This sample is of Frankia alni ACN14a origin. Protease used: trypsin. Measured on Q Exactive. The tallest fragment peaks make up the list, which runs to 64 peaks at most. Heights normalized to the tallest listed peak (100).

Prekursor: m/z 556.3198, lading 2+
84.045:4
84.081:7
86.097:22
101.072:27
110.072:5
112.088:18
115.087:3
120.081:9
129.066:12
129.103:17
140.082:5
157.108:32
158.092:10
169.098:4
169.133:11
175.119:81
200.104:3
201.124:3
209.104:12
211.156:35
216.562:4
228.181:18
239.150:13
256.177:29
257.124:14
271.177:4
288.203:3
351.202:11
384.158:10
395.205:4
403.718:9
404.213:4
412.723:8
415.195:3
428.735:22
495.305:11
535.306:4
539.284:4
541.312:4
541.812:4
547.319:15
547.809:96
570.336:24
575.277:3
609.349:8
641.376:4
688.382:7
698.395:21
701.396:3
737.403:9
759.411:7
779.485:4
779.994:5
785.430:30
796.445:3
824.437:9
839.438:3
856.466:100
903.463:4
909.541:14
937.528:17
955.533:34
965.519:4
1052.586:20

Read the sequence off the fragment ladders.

The precursor ion (m/z 556.3198, charge 2+) has a neutral mass of 1110.625 Da.

Reading from the C-terminal end, the y series starts at water plus a proton (19.018):
y1 175.119: +156.101 = R
y2 288.203: +113.084 = L/I
y? 759.411: +471.208 = a gap (residues unknown)
y? 856.466: +97.055 = P
y? 955.533: +99.067 = V
MH+ exceeds the last y ion by 156.10, corresponding to R

b fragments, read from the N-terminus, starting with one proton (1.007):
b2 256.177: +255.170 = perhaps R + V (order unknown)
b? 495.305: +239.128 = a gap (residues unknown)
b? 609.349: +114.044 = N
b? 737.403: +128.054 = Q
b? 824.437: +87.034 = S
b? 937.528: +113.091 = L/I
Remainder from the last b ion to MH+ minus water: 156.09 = R

Joining the ladders at b 495.305 and y 759.411: 142.08 = tentatively A + A

These singly charged ions give only part of the sequence: RVP(142.08 Da)NQSLR. Read L as L or I.

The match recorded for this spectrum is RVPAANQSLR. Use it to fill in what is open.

142.08: AA, 142.074 by calculation
The whole peptide comes to 1110.626 Da, against 1110.625 measured.

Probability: 99%
Identified fragments:
| m/z | ion |
|---|---|
| 175.119 | y1 |
| 288.203 | y2 |
| 759.411 | y7 |
| 856.466 | y8 |
| 428.735 | y8++ |
| 955.533 | y9 |
| 256.177 | b2 |
| 495.305 | b5 |
| 609.349 | b6 |
| 737.403 | b7 |
| 824.437 | b8 |
| 412.723 | b8++ |
| 937.528 | b9 |
| 157.108 | y1-H2O |
| 158.092 | y1-NH3 |
| 271.177 | y2-NH3 |
| 839.438 | y8-NH3 |
| 239.150 | b2-NH3 |
| 403.718 | b8-H2O++ |
| 404.213 | b8-NH3++ |
| 228.181 | a2 |
| 796.445 | a8 |
| 547.319 | precursor-H2O++ |
| 547.809 | precursor-NH3++ |
| 169.098 | internal PA |
| 201.124 | internal SL |
| 257.124 | internal AAN |
| 84.045 | imm(Q-NH3) |
| 86.097 | imm(L/I) |
| 101.072 | imm(Q) |
| 112.088 | imm(R-NH3) |